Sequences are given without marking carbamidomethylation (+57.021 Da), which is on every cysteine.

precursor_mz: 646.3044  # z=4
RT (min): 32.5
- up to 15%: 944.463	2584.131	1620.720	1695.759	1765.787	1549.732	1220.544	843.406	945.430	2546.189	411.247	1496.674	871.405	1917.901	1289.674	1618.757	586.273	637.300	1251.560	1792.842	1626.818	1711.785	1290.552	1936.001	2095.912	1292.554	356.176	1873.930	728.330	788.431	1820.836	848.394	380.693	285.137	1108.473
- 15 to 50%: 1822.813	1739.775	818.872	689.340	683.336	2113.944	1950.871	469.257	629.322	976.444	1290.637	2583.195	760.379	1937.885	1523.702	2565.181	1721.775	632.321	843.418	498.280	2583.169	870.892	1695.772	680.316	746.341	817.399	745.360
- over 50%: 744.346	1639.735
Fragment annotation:
m/z 285.137: b2+
m/z 356.176: b3+
m/z 380.693: b7++
m/z 411.247: y3+
m/z 469.257: b4+
m/z 498.280: y4+
m/z 629.322: y5+
m/z 632.321: b5+
m/z 689.340: b6+
m/z 744.346: y6+
m/z 760.379: b7+
m/z 817.399: b8+
m/z 818.872: y14++
m/z 843.418: y7+
m/z 944.463: y8+
m/z 1549.732: y13+
m/z 1618.757: y14-H2O+
m/z 1620.720: b15-H2O+
m/z 1711.785: a16+
m/z 1721.775: b16-H2O+
m/z 1739.775: b16+
m/z 1765.787: y15+
m/z 1820.836: b17-H2O+
m/z 1822.813: y16+
m/z 1950.871: y18+
m/z 2095.912: y19-H2O+
m/z 2113.944: y19+
Rank 1: HFALYGAGESGRDYNTVDMSHVR [high, 99%]
Mods: none
Chemical formula: C111H164N34O36S
Error: +4.5 ppm
Bonds covered: 15 of 22
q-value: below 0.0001
Measured neutral mass: 2581.188 Da
Stretches of unproven order: H1-F2, G11-N15, H21-R23

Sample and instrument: Material from Chryseobacterium nematophagum was analysed. Conditions of this sample: material: culture supernatant (secreted proteins); time: overnight culture; extract: TCA precipitation. Enzyme: trypsin. Which instrument? timsTOF HT.